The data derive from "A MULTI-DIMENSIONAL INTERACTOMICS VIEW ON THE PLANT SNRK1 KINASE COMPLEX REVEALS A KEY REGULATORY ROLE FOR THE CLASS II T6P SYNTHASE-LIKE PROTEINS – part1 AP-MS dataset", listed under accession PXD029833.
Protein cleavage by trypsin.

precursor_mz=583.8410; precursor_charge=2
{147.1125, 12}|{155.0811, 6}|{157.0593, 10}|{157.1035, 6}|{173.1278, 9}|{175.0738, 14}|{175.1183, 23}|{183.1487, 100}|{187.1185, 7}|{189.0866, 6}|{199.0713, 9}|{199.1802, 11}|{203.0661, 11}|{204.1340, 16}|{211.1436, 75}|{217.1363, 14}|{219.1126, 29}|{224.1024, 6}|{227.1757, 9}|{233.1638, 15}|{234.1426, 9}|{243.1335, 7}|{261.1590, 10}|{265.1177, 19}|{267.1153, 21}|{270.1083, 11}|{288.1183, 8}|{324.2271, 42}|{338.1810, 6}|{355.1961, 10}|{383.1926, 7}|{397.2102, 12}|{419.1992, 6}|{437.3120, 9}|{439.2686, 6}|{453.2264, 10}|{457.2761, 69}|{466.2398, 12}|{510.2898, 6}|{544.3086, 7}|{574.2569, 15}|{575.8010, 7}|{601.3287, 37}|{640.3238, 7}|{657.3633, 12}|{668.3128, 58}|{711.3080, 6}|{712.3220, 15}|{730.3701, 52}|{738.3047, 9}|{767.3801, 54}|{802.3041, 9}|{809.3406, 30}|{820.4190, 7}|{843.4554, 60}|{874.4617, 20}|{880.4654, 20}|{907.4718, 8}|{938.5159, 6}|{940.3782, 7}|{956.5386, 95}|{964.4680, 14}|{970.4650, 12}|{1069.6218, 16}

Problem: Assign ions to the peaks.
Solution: y1 = 147.11, PG internal = 155.08, a2 = 183.15, IL-CO internal = 199.18, y2 = 204.13, b2 = 211.14, IL internal = 227.18, LE internal = 243.13, b3 = 324.23, b4 = 437.31, y5 = 457.28, y6 = 544.31, y7 = 601.33, y8 = 730.37, y9 = 843.46, y10 = 956.54, y11 = 1069.62

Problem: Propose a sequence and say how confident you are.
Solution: PILLEGSPGVGK
Match confidence: firm, 99%
Next best: none close

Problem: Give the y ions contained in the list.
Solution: y1, y2, y5, y6, y7, y8, y9, y10 and y11.

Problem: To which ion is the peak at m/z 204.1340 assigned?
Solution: Ion: y2. m/z: 204.1340. Corresponds to the last 2 residues (GK), charge 1+.

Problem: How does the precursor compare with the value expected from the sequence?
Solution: The calculated m/z comes out at 583.8426, for an error of -2.8 ppm.

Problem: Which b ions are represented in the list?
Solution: b2, b3 and b4.